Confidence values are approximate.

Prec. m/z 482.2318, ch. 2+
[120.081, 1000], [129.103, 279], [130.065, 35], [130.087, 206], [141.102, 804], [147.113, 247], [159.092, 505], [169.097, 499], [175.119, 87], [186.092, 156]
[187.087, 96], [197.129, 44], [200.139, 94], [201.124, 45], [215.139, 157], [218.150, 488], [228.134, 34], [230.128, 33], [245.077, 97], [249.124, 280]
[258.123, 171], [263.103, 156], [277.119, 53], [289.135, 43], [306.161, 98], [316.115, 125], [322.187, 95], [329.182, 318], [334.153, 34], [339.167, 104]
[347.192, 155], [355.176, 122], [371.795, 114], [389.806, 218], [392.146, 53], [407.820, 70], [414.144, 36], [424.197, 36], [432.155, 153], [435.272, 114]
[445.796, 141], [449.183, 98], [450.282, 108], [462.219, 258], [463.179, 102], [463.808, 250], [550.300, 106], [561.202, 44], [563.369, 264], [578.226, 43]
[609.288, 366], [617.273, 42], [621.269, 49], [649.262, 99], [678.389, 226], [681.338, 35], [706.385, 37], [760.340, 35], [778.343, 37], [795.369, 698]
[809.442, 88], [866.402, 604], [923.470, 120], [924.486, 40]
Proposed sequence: PAWFDEAK
Estimated probability: 99%
Not ruled out: none close
Mods: none | Molecular formula: C46H62N10O13 | Calculated monoisotopic mass: 962.4498 Da | Mass error: -0.8 ppm | Explained intensity: 69% | Bond coverage: 7 of 7 | Species: Homo sapiens | Observed mass: 962.449 Da
Peaks accounted for: imm F at 120.081 | y1-H2O at 129.103 | y1-NH3 at 130.087 | a2 at 141.102 | y1 at 147.113 | imm W at 159.092 | b2 at 169.097 | y2-H2O at 200.139 | y2-NH3 at 201.124 | y2 at 218.150 | internal-AW-CO at 230.128 | internal-DE at 245.077 | internal-AW at 258.123 | internal-FD at 263.103 | internal-WF-CO at 306.161 | internal-DEA at 316.115 | y3-H2O at 329.182 | internal-WF at 334.153 | y3 at 347.192 | b3 at 355.176 | internal-FDE at 392.146 | internal-WFD at 449.183 | y4 at 462.219 | internal-FDEA at 463.179 | internal-WFDE at 578.226 | y5 at 609.288 | b5 at 617.273 | y6-NH3 at 778.343 | y6 at 795.369 | y7 at 866.402

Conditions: Sample origin: Homo sapiens. Fragmentation by HCD.